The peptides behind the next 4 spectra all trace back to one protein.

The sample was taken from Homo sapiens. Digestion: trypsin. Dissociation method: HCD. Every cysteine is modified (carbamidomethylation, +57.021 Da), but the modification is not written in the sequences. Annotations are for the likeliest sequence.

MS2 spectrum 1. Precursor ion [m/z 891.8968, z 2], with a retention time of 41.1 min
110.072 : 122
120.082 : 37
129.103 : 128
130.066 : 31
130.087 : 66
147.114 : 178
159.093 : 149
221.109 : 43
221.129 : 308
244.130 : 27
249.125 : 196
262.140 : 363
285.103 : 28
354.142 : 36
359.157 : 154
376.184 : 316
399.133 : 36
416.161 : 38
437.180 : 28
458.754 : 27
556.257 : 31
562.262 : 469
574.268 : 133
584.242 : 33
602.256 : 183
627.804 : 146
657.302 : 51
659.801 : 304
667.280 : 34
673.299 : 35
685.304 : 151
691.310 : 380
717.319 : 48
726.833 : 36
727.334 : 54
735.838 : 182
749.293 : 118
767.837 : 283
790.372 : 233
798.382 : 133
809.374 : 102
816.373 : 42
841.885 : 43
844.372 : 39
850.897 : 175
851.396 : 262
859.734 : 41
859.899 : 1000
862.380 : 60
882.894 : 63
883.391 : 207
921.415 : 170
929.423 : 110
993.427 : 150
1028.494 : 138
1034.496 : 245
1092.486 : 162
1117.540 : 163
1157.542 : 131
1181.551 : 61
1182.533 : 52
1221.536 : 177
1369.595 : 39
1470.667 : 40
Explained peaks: 147.114 (y1 +K), 262.140 (y2 +D), 376.184 (y3 +N), 562.262 (y4 +W), 691.310 (y5 +E), 790.372 (y6 +V), 921.415 (y7 +M), 1034.496 (y8 +L), 1181.551 (y9 +M[Oxidation]), 659.801 (y10^2+ +H), 717.319 (y11^2+ +D), 767.837 (y12^2+ +T), 249.125 (b2 +TF), 602.256 (b5 +TDH), 749.293 (b6 +M[Oxidation]), 862.380 (b7 +L), 993.427 (b8 +M), 1092.486 (b9 +V), 1221.536 (b10 +E), 129.103 (y1-18), 130.087 (y1-17), 244.130 (y2-18), 359.157 (y3-17), 673.299 (y5-18), 1117.540 (y9-64), 627.804 (y10-64^2+), 1470.667 (y12-64), 735.838 (y12-64^2+), 584.242 (b5-18), 798.382 (b7-64), 844.372 (b7-18), 929.423 (b8-64), 1028.494 (b9-64), 221.129 (a2), 859.899 (parent-64^2+), 882.894 (parent-18^2+), 883.391 (parent-17^2+), 285.103 (int(HM[Oxidation])), 354.142 (int(TDH)), 416.161 (int(WND)), 110.072 (immonium H), 120.082 (immonium F), 159.093 (immonium W)
Proposed peptide: TFTDHM[Oxidation]LMVEWNDK, probability 99%

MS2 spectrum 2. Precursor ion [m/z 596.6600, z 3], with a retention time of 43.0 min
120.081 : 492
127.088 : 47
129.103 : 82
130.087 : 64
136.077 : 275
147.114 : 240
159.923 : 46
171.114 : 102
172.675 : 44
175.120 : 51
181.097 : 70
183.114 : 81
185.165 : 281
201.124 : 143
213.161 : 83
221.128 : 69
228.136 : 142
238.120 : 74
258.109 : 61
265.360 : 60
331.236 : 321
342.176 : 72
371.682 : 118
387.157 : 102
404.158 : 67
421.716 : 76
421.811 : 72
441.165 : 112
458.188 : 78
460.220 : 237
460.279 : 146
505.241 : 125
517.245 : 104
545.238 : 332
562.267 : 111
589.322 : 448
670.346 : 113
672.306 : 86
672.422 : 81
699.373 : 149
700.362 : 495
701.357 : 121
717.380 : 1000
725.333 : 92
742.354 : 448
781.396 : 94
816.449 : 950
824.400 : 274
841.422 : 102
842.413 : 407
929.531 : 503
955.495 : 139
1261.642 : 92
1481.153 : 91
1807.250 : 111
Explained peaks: 147.114 (y1 +K), 331.236 (y3 +AL), 460.279 (y4 +E), 589.322 (y5 +Q[Deamidated]), 717.380 (y6 +Q), 816.449 (y7 +V), 929.531 (y8 +L), 171.114 (b2 +LG), 228.136 (b3 +G), 342.176 (b4 +N), 505.241 (b5 +Y), 562.267 (b6 +G), 129.103 (y1-18), 130.087 (y1-17), 699.373 (y6-18), 700.362 (y6-17), 545.238 (b6-17), 742.354 (b8-18), 841.422 (b9-18), 842.413 (b9-17), 955.495 (b10-17), 183.114 (int(TV-18)), 185.165 (int(VL-28)), 201.124 (int(TV)), 213.161 (int(VL)), 258.109 (int(QQ[Deamidated])), 458.188 (int(QQ[Deamidated]EA)), 136.077 (immonium Y)
Proposed peptide: LGGNYGPTVLVQQ[Deamidated]EALK, probability 98%

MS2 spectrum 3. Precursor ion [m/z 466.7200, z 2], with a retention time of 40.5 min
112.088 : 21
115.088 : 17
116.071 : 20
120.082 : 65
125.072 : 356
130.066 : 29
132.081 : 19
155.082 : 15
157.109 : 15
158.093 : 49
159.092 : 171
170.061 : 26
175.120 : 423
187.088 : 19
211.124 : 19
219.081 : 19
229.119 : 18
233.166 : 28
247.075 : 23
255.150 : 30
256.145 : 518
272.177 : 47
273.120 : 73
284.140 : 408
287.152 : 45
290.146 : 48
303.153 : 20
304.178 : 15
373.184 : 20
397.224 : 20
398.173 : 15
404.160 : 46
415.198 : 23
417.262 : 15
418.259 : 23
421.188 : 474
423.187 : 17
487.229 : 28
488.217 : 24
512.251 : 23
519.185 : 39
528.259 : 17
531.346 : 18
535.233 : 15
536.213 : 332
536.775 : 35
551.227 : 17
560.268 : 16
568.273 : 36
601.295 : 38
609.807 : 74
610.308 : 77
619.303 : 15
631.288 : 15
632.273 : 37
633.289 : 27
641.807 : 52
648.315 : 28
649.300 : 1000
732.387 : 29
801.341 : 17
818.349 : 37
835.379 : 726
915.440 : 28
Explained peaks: 175.120 (y1 +R), 290.146 (y2 +D), 421.188 (y3 +M), 536.213 (y4 +N[Deamidated]), 649.300 (y5 +L), 835.379 (y6 +W), 284.140 (b2 +PW), 397.224 (b3 +L), 512.251 (b4 +N[Deamidated]), 157.109 (y1-18), 158.093 (y1-17), 273.120 (y2-17), 404.160 (y3-17), 519.185 (y4-17), 631.288 (y5-18), 632.273 (y5-17), 818.349 (y6-17), 256.145 (a2), 219.081 (int(N[Deamidated]M-28)), 229.119 (int(LN[Deamidated])), 247.075 (int(N[Deamidated]M)), 415.198 (int(WLN[Deamidated])), 112.088 (immonium R-17), 159.092 (immonium W)
Proposed peptide: PWLN[Deamidated]MDR, probability 99%

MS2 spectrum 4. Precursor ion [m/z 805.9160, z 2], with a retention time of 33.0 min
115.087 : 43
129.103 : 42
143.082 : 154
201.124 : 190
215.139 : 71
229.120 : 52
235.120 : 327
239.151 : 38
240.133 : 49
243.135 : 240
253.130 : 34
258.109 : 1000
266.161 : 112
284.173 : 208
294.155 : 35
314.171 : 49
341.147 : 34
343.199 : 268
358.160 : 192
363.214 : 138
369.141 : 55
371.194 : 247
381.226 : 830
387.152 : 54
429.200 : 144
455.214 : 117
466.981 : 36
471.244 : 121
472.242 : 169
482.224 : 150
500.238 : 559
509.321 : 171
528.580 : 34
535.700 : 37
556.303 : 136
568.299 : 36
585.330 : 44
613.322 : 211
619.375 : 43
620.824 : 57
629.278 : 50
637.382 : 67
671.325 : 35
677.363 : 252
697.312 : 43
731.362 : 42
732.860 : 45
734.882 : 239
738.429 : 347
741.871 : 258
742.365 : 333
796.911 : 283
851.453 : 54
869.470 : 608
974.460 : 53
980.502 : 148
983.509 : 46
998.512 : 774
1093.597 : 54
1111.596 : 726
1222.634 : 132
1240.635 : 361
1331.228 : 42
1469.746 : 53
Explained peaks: 284.173 (y2 +HK), 381.226 (y3 +P), 509.321 (y4 +K), 637.382 (y5 +Q), 738.429 (y6 +T), 869.470 (y7 +M), 998.512 (y8 +E), 1111.596 (y9 +L), 556.303 (y9^2+), 1240.635 (y10 +Q[Deamidated]), 620.824 (y10^2+), 677.363 (y11^2+ +L), 734.882 (y12^2+ +D), 143.082 (b2 +AA), 258.109 (b3 +D), 371.194 (b4 +L), 500.238 (b5 +Q[Deamidated]), 613.322 (b6 +L), 742.365 (b7 +E), 974.460 (b9 +MT), 732.860 (b13^2+), 129.103 (y1-18), 266.161 (y2-18), 363.214 (y3-18), 851.453 (y7-18), 980.502 (y8-18), 1222.634 (y10-18), 482.224 (b5-18), 115.087 (a2), 343.199 (a4), 472.242 (a5), 585.330 (a6), 796.911 (parent-18^2+), 201.124 (int(DL-28)), 215.139 (int(LQ[Deamidated]-28)), 229.120 (int(DL)), 235.120 (int(PH)), 243.135 (int(LQ[Deamidated])), 358.160 (int(DLQ[Deamidated])), 429.200 (int(ADLQ[Deamidated])), 471.244 (int(DLQ[Deamidated]L))
Proposed peptide: AADLQ[Deamidated]LEMTQKPHK, probability 99%

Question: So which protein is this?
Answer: Branched-chain-amino-acid aminotransferase, mitochondrial (BCAT2, O15382).

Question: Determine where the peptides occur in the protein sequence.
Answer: AADLQLEMTQKPHK (34-47), TFTDHMLMVEWNDK (60-73), PWLNMDR (120-126), LGGNYGPTVLVQQEALK (230-246).

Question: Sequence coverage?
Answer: 52 of its 392 residues (13%).